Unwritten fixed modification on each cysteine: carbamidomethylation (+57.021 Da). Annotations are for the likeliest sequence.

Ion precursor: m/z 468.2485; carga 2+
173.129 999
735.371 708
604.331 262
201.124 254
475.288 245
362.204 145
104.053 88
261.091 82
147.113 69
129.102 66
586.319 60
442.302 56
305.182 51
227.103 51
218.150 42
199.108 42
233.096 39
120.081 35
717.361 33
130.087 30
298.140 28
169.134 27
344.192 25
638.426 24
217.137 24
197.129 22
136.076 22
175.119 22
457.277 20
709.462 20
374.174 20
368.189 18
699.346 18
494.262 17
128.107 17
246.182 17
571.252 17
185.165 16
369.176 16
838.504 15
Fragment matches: 104.053 Imm-M; 129.102 y1-H2O+; 130.087 y1-NH3+; 147.113 y1+; 173.129 a2+; 201.124 b2+; 218.150 y2+; 233.096 internal ME-CO; 261.091 internal ME; 305.182 y3+; 344.192 y4-H2O+; 362.204 y4+; 368.189 y7++; 374.174 internal LME; 457.277 y5-H2O+; 475.288 y5+; 586.319 y6-H2O+; 604.331 y6+; 717.361 y7-H2O+; 735.371 y7+
Assignment: SLMELGSAK, 99%
PTMs: none | Chemical formula: C39H70N10O14S | Matched intensity: 86% | Bond coverage: 7 of 8 | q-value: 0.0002 | Species: Vibrio cholerae

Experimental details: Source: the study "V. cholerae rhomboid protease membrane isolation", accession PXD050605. The sample was taken from Vibrio cholerae O1 biovar El Tor str. N16961. Sample conditions: strain: N16961; material: membrane fraction; fraction: gel band 10. Proteins were digested with trypsin. The peptides were measured on Orbitrap Fusion Lumos.